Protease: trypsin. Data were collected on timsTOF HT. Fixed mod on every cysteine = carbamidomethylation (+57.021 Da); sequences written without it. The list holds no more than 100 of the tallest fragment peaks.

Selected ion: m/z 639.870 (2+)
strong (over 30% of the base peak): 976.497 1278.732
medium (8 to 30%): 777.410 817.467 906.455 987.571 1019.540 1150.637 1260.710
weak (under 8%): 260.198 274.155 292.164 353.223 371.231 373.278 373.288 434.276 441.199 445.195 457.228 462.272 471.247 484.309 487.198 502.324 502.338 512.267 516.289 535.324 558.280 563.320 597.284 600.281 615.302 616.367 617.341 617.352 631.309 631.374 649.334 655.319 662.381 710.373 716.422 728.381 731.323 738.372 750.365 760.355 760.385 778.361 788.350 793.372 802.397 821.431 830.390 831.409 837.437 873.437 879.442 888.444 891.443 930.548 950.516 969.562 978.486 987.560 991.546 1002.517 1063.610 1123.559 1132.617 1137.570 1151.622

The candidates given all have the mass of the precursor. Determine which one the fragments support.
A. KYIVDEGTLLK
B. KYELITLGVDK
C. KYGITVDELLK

Option: C; peptide: KYGITVDELLK. How many b and y ions does each candidate match? 8 for A, 4 for B and 17 for C.

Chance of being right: 99%
Marked peaks: y2 at 260.198 | b2-H2O at 274.155 | b2 at 292.164 | GITV internal at 371.231 | y3 at 373.278 | a4 at 434.276 | TVDE internal at 445.195 | VDEL internal at 457.228 | b4 at 462.272 | DELL internal at 471.247 | y4-H2O at 484.309 | y4 at 502.324 | a5 at 535.324 | b5 at 563.320 | y5 at 617.352 | b6 at 662.381 | y6 at 716.422 | b7-NH3 at 760.385 | b7 at 777.410 | y7 at 817.467 | b8-H2O at 888.444 | b8 at 906.455 | y8 at 930.548 | y9-H2O at 969.562 | y9 at 987.571 | a9 at 991.546 | b9-NH3 at 1002.517 | b9 at 1019.540 | b10 at 1132.617 | y10 at 1150.637 | prec at 1278.732